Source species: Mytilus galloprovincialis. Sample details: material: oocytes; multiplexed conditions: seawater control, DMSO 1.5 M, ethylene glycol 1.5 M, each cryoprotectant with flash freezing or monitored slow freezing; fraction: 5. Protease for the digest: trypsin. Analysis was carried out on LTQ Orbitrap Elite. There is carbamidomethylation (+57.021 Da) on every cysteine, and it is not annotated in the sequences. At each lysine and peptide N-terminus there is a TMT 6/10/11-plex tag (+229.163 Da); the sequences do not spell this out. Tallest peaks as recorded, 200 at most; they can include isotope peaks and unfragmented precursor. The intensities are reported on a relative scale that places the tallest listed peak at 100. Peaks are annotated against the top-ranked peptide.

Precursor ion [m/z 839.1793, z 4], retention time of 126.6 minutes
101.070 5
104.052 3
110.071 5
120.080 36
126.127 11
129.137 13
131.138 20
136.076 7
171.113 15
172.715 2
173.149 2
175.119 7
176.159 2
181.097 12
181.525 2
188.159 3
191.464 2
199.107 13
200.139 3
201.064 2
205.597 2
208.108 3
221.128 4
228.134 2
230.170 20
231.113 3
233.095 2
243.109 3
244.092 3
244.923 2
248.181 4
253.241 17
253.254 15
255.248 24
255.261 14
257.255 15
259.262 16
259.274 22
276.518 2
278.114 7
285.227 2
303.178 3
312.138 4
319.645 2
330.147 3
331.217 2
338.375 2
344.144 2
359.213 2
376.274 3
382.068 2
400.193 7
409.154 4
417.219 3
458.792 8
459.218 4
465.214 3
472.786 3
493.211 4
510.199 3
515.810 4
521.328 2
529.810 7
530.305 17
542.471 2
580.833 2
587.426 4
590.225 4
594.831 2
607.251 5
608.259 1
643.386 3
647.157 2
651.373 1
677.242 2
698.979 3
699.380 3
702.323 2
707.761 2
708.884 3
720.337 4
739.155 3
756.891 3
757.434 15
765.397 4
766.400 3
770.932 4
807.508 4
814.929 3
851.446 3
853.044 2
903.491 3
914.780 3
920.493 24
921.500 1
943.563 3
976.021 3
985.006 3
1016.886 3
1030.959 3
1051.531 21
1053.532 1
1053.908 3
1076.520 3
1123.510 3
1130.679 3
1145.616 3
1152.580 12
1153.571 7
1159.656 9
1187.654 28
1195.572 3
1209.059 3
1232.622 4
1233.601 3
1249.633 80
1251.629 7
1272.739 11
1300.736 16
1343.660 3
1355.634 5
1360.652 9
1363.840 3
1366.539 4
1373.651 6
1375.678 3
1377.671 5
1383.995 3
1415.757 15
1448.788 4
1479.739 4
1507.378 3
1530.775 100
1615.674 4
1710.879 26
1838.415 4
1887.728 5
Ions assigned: Q immonium = 101.070, M immonium = 104.052, H immonium = 110.071, F immonium = 120.080, reporter = 126.127, reporter = 129.137, reporter = 131.138, Y immonium = 136.076, int(PT-CO) = 171.113, y1 = 175.119, int(PT-H2O) = 181.097, int(PT) = 199.107, int(NI-CO) = 200.139, int(NI) = 228.134, whole tag = 230.170, int(TM) = 233.095, int(NQ) = 243.109, int(NE) = 244.092, int(YN) = 278.114, y2 = 303.178, int(PTM-H2O) = 312.138, int(PTM) = 330.147, int(LDD) = 344.144, y3-NH3 = 400.193, int(MYN) = 409.154, y3 = 417.219, b4^2+ = 472.786, int(PTMY) = 493.211, int(TMYN) = 510.199, b5^2+ = 529.810, y4 = 530.305, b1 = 587.426, int(PTMYN) = 607.251, int(PTMYN) iso1 = 608.259, y5 = 643.386, b8-H2O^2+ = 699.380, int(PTMYNI) = 720.337, b9-H2O^2+ = 756.891, y6 = 757.434, b3 = 807.508, y7 = 920.493, y7 iso1 = 921.500, y8 = 1051.531, y9 = 1152.580, a6 = 1159.656, b6 = 1187.654, y10 = 1249.633, a7 = 1272.739, b7 = 1300.736, y11-NH3 = 1360.652, b8 = 1415.757, b11-H2O = 1710.879
Proposed peptide: KYGHNELDDPTFTQPTMYNIINQR (confidence 99%)
Intensity explained: 54% | Species: Mytilus galloprovincialis | Precursor neutral mass: 3352.688 Da